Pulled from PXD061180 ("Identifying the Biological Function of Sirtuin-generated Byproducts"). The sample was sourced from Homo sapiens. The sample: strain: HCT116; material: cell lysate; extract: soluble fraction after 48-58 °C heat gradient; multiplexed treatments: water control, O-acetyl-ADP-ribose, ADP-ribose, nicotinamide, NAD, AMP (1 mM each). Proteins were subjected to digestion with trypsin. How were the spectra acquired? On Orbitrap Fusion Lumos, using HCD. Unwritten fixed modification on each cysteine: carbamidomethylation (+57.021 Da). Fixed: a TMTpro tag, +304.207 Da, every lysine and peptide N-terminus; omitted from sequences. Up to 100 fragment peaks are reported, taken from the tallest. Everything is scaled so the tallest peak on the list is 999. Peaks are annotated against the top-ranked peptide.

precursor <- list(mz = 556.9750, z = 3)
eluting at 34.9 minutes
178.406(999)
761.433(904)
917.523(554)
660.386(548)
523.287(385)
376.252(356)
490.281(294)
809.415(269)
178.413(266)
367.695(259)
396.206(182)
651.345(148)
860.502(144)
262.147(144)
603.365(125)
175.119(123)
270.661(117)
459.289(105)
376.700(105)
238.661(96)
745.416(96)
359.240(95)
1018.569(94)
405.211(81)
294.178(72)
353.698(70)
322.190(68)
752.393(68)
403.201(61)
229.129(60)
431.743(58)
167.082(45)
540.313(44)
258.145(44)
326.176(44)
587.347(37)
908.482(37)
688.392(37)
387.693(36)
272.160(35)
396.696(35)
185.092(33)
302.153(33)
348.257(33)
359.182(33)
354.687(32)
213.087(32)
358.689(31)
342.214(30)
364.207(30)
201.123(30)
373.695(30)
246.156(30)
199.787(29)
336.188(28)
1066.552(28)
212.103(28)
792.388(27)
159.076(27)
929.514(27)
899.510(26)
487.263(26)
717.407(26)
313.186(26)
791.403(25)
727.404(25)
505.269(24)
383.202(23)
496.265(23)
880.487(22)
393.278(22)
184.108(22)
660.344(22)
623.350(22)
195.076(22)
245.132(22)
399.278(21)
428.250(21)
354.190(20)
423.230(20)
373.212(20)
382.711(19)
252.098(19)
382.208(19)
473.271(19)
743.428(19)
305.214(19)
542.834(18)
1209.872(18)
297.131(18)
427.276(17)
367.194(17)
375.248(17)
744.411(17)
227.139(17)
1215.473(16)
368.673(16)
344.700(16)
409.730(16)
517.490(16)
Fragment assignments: internal-TG (159.076), y1 (175.119), internal-VT (201.123), y2-NH3 (229.129), internal-IM (245.132), y2 (246.156), internal-TGV (258.145), internal-TGI (272.160), internal-GIM (302.153), intact tag (305.214), y3-NH3 (342.214), a1 (348.257), y3 (359.240), b1 (376.252), internal-TGIM (403.201), b2-CH4SO (459.289), y4 (490.281), b2 (523.287), b3-CH4SO (587.347), y5 (603.365), a3 (623.350), b3 (651.345), y6 (660.386), b4-CH4SO (688.392), y7-H2O (743.428), y7-NH3 (744.411), b5-CH4SO (745.416), b4 (752.393), y7 (761.433), b5-H2O (791.403), b5-NH3 (792.388), b5 (809.415), y8 (860.502), a6 (880.487), y9-H2O (899.510), b6 (908.482), y9 (917.523), y10 (1018.569), b8 (1066.552)
Call: AM(ox)QTGVTGIMIAR
Match confidence: confident, 99%
Modifications: oxidation on M2 | Share of listed intensity explained: 58% | Protein: tRNA-dihydrouridine(47) synthase [NAD(P)(+)]-like (DUS3L, Q96G46) | Location: 509-521 | Taxon: Homo sapiens | Measured neutral mass: 1667.903 Da